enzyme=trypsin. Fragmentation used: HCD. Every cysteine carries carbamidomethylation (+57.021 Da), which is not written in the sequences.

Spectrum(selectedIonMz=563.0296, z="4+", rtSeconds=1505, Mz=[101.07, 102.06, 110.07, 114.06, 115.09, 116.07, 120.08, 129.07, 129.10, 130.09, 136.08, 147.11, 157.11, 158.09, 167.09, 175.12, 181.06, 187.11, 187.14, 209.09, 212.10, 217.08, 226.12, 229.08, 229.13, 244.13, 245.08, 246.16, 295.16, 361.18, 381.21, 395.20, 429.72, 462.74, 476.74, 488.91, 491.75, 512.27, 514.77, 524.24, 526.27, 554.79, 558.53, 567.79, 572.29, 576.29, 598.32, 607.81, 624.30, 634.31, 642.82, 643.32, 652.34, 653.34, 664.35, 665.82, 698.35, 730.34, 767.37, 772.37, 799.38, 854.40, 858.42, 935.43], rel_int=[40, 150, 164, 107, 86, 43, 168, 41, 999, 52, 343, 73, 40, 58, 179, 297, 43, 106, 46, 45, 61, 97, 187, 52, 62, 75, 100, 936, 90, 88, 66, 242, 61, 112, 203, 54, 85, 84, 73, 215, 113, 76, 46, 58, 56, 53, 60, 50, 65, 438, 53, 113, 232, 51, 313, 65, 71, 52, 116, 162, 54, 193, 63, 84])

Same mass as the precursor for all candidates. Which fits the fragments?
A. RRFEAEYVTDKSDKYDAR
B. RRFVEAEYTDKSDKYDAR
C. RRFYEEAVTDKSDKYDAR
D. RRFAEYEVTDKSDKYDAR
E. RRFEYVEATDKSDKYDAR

Final answer: A, RRFEAEYVTDKSDKYDAR. Per candidate, the matched b and y ions number 16 for A, 13 for B, 14 for C, 14 for D and 14 for E.

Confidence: secure, 99%
Peak assignments: E immonium 102.06 | F immonium 120.08 | Y immonium 136.08 | b2++ 157.11 | y1-NH3 158.09 | y1 175.12 | int. TD 217.08 | y2-NH3 229.13 | int. DK 244.13 | y2 246.16 | b4++ 295.16 | y3 361.18 | b6++ 395.20 | b7++ 476.74 | y8++ 491.75 | y4 524.24 | b8++ 526.27 | prec-H2O++++ 558.53 | b9-H2O++ 567.79 | b4-NH3 572.29 | b10++ 634.31 | y5 652.34 | b11++ 698.35 | y6 767.37 | b6-NH3 772.37 | b13++ 799.38 | y7 854.40 | b7-NH3 935.43